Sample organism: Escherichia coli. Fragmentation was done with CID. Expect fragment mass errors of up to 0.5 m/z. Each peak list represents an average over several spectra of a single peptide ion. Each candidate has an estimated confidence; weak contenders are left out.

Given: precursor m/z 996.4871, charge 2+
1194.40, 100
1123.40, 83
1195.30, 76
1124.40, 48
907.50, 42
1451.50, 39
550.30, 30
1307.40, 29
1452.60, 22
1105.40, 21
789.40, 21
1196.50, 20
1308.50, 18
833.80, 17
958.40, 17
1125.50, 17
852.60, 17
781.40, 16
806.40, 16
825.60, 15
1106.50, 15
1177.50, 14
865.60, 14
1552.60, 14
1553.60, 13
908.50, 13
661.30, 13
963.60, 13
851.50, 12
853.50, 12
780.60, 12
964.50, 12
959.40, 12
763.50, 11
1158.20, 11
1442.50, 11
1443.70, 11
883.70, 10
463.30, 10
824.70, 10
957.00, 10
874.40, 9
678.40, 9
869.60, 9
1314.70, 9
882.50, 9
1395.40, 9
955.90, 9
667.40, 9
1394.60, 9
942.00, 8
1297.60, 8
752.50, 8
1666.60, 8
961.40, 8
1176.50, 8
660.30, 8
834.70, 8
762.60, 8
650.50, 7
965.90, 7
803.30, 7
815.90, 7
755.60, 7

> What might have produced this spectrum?
LLVNTGSLAESTQQSGYSH
How sure: secure

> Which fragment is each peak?
y4 (463.30), y5 (550.30), y6 (678.40), y7 (806.40), y8 (907.50), y10 (1123.40), y11 (1194.40), y12 (1307.40), y13 (1394.60), y14 (1451.50), y15 (1552.60), y16 (1666.60), y16 2+ (833.80), b9 (869.60), b13 (1314.70), b14 (1442.50), y6-H2O (660.30), y10-H2O (1105.40), y11-H2O (1176.50), y11-NH3 (1177.50), b7-H2O (667.40), b8-NH3 (781.40), b9-H2O (851.50), b13-NH3 (1297.60), y8 iso1 (908.50), y10-H2O iso1 (1106.50), y10 iso1 (1124.40), y11 iso1 (1195.30), y12 iso1 (1308.50), y13 iso1 (1395.40), b14 iso1 (1443.70), y14 iso1 (1452.60), y15 iso1 (1553.60)

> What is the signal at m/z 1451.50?
The peak at m/z 1451.50 is assigned to y14, which represents the last 14 residues (GSLAESTQQSGYSH), charge 1+.

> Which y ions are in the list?
y4, y5, y6, y7, y8, y10, y11, y12, y13, y14, y15 and y16.

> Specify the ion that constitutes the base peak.
The ion y11 gives the peak at m/z 1194.40; it corresponds to the last 11 residues (AESTQQSGYSH), charge 1+.

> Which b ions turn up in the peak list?
b9, b13 and b14.